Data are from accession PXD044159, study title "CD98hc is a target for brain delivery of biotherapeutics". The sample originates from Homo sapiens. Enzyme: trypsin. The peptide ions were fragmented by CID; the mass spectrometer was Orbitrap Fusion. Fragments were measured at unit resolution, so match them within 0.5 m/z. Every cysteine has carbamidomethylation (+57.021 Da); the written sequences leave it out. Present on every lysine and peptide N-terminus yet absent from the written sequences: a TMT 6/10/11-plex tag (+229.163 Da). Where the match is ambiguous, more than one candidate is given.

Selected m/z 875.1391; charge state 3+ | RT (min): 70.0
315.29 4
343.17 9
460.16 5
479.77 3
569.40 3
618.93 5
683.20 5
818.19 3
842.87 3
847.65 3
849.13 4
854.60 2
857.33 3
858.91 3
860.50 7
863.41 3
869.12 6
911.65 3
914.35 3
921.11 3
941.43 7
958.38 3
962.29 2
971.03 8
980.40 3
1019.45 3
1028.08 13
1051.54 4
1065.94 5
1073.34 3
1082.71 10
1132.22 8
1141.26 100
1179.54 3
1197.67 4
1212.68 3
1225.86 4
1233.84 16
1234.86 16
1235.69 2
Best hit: LPENPSLAQGSAGTLPASSRPTSR
Posterior probability: 90%
Modifications: only the fixed ones | Calculated mass: 2622.3928 Da | Precursor mass error: +1.0 ppm | Backbone bonds with an ion: 8 of 23 | Measured neutral mass: 2622.395 Da
Fragment annotation: 460.16 (y4+); 958.38 (y9+); 479.77 (y9++); 971.03 (y20++); 1028.08 (y21++ +N); 1141.26 (y23++ +PE); 343.17 (b1+ +L); 569.40 (b3+ +PE); 683.20 (b4+ +N); 980.40 (b7+ +PSL); 1051.54 (b8+ +A); 1179.54 (b9+ +Q); 1082.71 (b20++); 941.43 (y9-NH3+)